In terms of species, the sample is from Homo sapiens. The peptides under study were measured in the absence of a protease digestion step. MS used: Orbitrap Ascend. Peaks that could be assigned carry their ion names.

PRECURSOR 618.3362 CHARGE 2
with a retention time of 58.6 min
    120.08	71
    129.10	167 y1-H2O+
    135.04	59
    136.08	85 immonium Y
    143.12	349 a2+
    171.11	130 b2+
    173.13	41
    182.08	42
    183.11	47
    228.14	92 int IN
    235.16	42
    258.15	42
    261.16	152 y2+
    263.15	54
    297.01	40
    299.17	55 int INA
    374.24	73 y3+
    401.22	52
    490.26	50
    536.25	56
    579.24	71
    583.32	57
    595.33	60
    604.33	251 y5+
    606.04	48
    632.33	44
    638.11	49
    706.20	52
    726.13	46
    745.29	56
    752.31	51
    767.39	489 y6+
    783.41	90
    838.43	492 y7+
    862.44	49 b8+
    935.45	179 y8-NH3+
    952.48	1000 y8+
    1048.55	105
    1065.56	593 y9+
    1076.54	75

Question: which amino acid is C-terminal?
Lysine, symbol K.

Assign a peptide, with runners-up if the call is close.
#1 AVINAYTEINK - 0.99

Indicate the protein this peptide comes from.
La-related protein 7 (LARP7, Q4G0J3), residues 505 to 515.

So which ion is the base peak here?
It is y8+ at m/z 952.48: the last 8 residues (NAYTEINK), charge 1+.